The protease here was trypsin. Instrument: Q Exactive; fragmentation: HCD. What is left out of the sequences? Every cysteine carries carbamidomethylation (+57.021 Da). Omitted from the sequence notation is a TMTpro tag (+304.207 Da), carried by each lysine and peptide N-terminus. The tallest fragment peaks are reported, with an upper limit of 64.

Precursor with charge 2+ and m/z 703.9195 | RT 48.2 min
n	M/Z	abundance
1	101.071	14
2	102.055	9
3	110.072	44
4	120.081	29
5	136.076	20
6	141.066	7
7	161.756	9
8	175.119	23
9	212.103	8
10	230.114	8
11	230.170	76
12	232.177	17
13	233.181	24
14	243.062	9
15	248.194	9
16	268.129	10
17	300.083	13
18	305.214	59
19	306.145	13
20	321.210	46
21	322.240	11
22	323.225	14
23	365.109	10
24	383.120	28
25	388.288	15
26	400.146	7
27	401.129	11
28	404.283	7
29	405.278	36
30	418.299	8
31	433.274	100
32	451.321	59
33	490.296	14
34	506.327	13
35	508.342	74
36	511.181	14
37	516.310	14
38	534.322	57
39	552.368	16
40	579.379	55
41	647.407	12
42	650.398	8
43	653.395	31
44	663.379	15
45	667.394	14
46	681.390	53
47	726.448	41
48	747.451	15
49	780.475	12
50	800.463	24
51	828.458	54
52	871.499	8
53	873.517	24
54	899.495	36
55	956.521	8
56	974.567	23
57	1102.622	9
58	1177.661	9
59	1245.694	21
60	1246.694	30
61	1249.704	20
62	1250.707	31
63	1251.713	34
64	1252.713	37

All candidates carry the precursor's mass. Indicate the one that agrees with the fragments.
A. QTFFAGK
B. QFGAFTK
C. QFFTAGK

Select A (QTFFAGK).

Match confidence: high, 99%
Fragment assignments: y1 = 451.321; y2 = 508.342; y3 = 579.379; y4 = 726.448; y5 = 873.517; y6 = 974.567; b1 = 433.274; b2 = 534.322; b3 = 681.390; b4 = 828.458; b5 = 899.495; b6 = 956.521; b2-H2O = 516.310; b3-H2O = 663.379; a1 = 405.278; a2 = 506.327; a3 = 653.395; a4 = 800.463; a5 = 871.499; imm. Q = 101.071; imm. F = 120.081; cleaved tag = 305.214